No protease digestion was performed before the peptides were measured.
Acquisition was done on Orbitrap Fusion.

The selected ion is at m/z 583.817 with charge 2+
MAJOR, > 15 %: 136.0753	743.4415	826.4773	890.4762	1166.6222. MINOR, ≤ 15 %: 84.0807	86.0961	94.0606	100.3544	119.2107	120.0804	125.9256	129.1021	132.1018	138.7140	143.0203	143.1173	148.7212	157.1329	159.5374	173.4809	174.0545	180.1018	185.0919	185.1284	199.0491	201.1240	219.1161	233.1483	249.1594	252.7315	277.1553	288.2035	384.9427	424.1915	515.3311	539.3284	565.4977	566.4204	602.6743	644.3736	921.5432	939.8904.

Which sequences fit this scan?
YLM[Oxidation]VENIRL
Confidence in the match: near certain
Other candidates: n/a

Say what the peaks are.
ion	m/z
imm L/I	86.0961
y1	132.1018
imm Y	136.0753
a2	249.1594
b2	277.1553
y2	288.2035
b3	424.1915
y4	515.3311
y5	644.3736
y6	743.4415
y7-CH4SO	826.4773
y7	890.4762
p	1166.6222

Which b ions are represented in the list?
b2 and b3.

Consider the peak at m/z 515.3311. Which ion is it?
Assignment for m/z 515.3311: y4, i.e. the last 4 residues (NIRL), charge 1+.

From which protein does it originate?
Striatin-interacting protein 2 (STRIP2, Q9ULQ0), residues 207 to 215.

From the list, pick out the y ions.
y1, y2, y4, y5, y6 and y7.